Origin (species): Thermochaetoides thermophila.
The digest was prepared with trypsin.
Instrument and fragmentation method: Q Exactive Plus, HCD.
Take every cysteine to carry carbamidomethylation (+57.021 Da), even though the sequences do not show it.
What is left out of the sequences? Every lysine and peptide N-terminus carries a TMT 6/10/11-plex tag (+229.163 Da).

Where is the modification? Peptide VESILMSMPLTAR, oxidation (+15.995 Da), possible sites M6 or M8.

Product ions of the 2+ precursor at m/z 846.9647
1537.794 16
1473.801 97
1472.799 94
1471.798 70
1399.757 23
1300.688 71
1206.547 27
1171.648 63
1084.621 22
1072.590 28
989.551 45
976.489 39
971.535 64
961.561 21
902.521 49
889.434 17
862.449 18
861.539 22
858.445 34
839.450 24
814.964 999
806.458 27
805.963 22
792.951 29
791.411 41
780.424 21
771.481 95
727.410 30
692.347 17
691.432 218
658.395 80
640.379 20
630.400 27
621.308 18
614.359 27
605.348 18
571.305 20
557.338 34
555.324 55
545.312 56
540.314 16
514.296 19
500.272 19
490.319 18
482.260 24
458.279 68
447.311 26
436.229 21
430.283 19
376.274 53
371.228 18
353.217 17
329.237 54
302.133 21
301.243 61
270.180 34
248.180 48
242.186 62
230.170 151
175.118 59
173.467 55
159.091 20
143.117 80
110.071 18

Agreement with y7+ at 791.411, b6+ at 902.521 and b7+ at 989.551 is found for M8 but not for M6. The site is M8, and the peptide is written VESILMSM[+15.9949]PLTAR.

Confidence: high, 99%
Annotated peaks:
175.12: y1+
230.17: cleaved tag
301.24: a1+
329.24: b1+
430.28: a2+
458.28: b2+
540.31: y5-NH3+
545.31: b3+
557.34: y5+
630.40: a4+
640.38: b4-H2O+
658.40: b4+
727.41: y7-CH4SO+
771.48: b5+
791.41: y7+
814.96: parent-CH4SO++
858.45: y8-CH4SO+
902.52: b6+
961.56: a7+
971.54: b7-H2O+
989.55: b7+
1072.59: b8-CH4SO+
1084.62: y10-CH4SO+
1171.65: y11-CH4SO+
1300.69: y12-CH4SO+